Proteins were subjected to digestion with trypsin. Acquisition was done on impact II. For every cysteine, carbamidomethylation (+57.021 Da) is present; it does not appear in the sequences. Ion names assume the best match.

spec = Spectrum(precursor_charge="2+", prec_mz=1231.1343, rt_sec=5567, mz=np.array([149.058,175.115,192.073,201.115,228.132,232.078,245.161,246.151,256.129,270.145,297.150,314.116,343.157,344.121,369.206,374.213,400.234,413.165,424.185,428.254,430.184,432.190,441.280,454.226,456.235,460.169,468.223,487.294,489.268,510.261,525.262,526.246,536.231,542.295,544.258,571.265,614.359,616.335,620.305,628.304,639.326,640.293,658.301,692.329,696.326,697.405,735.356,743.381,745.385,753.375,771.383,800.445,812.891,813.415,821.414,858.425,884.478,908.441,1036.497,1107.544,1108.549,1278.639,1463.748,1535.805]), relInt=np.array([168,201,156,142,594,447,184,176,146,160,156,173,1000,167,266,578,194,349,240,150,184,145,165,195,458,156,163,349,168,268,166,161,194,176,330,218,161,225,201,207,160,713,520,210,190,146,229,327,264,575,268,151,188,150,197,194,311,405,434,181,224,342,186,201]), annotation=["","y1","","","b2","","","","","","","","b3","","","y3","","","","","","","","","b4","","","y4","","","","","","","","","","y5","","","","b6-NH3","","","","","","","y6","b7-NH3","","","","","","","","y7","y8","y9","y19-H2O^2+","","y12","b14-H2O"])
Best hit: NLDLNSIIDEVKAQYEEIAQR (very strong)
Modifications: none
Precursor error: +1.8 ppm
Bond coverage: 12 of 20
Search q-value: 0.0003
Measured neutral mass: 2460.254 Da